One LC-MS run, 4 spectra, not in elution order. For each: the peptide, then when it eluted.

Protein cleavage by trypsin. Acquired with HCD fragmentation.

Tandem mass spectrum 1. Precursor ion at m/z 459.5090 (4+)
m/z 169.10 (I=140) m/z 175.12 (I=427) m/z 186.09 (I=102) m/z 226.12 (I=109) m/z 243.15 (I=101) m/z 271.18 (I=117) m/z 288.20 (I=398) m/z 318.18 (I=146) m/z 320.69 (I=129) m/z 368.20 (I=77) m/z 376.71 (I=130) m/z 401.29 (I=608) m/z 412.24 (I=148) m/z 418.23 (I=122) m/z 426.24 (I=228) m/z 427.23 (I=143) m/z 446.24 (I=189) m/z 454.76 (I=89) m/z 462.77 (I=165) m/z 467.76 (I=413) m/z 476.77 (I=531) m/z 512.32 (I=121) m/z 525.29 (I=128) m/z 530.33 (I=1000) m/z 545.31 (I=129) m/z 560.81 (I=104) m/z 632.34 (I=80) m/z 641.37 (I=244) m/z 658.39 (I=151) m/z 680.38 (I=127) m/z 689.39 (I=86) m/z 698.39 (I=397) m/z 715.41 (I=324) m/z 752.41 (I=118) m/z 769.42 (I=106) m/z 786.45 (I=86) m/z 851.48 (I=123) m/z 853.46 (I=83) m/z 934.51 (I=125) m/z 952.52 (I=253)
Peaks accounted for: 175.12 (y1), 288.20 (y2), 401.29 (y3), 530.33 (y4), 658.39 (y5), 715.41 (y6), 786.45 (y7), 752.41 (b7), 376.71 (b7^2+), 851.48 (b8), 426.24 (b8^2+), 952.52 (b9), 476.77 (b9^2+), 318.18 (b9^3+), 525.29 (b10^2+), 560.81 (b11^2+), 271.18 (y2-17), 512.32 (y4-18), 641.37 (y5-17), 320.69 (y5-18^2+), 698.39 (y6-17), 769.42 (y7-17), 368.20 (b7-17^2+), 934.51 (b9-18), 467.76 (b9-18^2+), 169.10 (internal-PA), 186.09 (internal-GQ), 226.12 (internal-PAG)
Sequence: SGKHLTQVTPAGQEIIR
Assignment confidence: 0.99
Not ruled out: -
Retention time: 46.4 min

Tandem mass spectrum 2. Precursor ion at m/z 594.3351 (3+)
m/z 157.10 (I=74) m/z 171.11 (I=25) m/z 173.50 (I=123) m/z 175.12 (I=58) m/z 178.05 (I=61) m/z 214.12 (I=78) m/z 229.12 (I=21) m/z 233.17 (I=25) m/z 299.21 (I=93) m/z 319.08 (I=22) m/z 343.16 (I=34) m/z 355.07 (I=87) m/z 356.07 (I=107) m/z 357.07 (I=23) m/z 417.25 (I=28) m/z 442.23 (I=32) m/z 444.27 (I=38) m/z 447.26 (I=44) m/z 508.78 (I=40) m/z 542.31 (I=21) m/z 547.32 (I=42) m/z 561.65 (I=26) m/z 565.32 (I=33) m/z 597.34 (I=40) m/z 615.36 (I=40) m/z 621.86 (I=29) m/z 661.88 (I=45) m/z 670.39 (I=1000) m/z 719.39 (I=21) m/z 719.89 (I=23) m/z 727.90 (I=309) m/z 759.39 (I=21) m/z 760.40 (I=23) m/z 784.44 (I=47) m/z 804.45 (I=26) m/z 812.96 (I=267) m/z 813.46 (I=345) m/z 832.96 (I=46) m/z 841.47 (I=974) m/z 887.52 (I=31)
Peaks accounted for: 175.12 (y1), 417.25 (y3), 508.78 (y8^2+), 565.32 (y9^2+), 621.86 (y10^2+), 670.39 (y11^2+), 727.90 (y12^2+), 784.44 (y13^2+), 812.96 (y14^2+), 841.47 (y15^2+), 157.10 (b2), 214.12 (b3), 442.23 (b5), 661.88 (y11-17^2+), 719.39 (y12-17^2+), 832.96 (y15-17^2+), 171.11 (internal-GI), 229.12 (internal-ID), 343.16 (internal-GGID), 719.89 (y12-17^2+ isotope), 813.46 (y14^2+ isotope)
Sequence: VGGIDPLIGREKELER
Assignment confidence: 0.99
Not ruled out: -
Retention time: 51.5 min

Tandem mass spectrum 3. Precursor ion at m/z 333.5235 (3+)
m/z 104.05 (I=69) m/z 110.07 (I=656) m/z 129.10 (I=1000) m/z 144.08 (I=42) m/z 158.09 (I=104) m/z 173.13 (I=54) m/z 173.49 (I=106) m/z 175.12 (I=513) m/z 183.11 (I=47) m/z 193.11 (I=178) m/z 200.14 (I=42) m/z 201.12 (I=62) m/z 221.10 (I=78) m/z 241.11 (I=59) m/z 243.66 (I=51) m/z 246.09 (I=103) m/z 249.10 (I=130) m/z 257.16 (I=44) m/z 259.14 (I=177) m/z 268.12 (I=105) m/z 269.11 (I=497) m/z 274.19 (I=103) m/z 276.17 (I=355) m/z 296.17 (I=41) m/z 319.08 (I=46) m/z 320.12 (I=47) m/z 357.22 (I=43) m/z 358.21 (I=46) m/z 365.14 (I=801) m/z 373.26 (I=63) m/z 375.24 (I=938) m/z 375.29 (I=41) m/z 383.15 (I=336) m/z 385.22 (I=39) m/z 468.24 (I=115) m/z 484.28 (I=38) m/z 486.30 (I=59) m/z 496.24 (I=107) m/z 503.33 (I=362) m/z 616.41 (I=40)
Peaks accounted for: 175.12 (y1), 276.17 (y2), 375.24 (y3), 503.33 (y4), 616.41 (y5), 269.11 (b2), 383.15 (b3), 496.24 (b4), 158.09 (y1-17), 259.14 (y2-17), 357.22 (y3-18), 358.21 (y3-17), 486.30 (y4-17), 243.66 (y4-17^2+), 365.14 (b3-18), 241.11 (a2), 468.24 (a4), 173.13 (internal-VT-28), 183.11 (internal-VT-18), 201.12 (internal-VT), 246.09 (internal-MN), 104.05 (immonium M), 110.07 (immonium H)
Sequence: HMNIKVTR
Assignment confidence: 0.99
Not ruled out: -
Retention time: 39.4 min

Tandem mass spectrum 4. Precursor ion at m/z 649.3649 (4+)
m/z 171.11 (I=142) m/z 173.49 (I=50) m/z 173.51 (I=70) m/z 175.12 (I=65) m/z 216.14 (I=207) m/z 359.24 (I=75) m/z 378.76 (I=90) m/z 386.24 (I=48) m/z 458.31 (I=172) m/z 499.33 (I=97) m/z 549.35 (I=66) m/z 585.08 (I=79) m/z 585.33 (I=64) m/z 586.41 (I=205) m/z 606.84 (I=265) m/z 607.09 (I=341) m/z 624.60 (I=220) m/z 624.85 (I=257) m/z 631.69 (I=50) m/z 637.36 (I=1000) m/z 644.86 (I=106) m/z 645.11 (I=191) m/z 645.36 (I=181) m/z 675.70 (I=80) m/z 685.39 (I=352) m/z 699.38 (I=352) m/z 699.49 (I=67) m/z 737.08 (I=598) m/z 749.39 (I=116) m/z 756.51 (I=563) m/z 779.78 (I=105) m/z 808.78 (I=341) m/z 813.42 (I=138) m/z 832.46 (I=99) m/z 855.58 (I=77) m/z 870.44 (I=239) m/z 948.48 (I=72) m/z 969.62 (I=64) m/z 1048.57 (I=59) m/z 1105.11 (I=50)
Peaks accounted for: 175.12 (y1), 359.24 (y3), 458.31 (y4), 586.41 (y5), 699.49 (y6), 756.51 (y7), 378.76 (y7^2+), 855.58 (y8), 969.62 (y9), 549.35 (y10^2+), 637.36 (y17^3+), 675.70 (y18^3+), 1048.57 (y19^2+), 699.38 (y19^3+), 1105.11 (y20^2+), 737.08 (y20^3+), 779.78 (y21^3+), 585.08 (y21^4+), 808.78 (y22^3+), 606.84 (y22^4+), 832.46 (y23^3+), 624.60 (y23^4+), 171.11 (b2), 386.24 (b4), 499.33 (b5), 685.39 (b7), 749.39 (b14^2+), 813.42 (b15^2+), 870.44 (b16^2+), 948.48 (b18^2+), 644.86 (parent-18^4+), 645.11 (parent-17^4+), 216.14 (internal-SK), 585.33 (y21^4+ isotope), 607.09 (y22^4+ isotope), 624.85 (y23^4+ isotope), 645.36 (parent-17^4+ isotope)
Sequence: VASKLADLRGQNEDQNVGIKVALR
Assignment confidence: 0.99
Not ruled out: -
Retention time: 51.1 min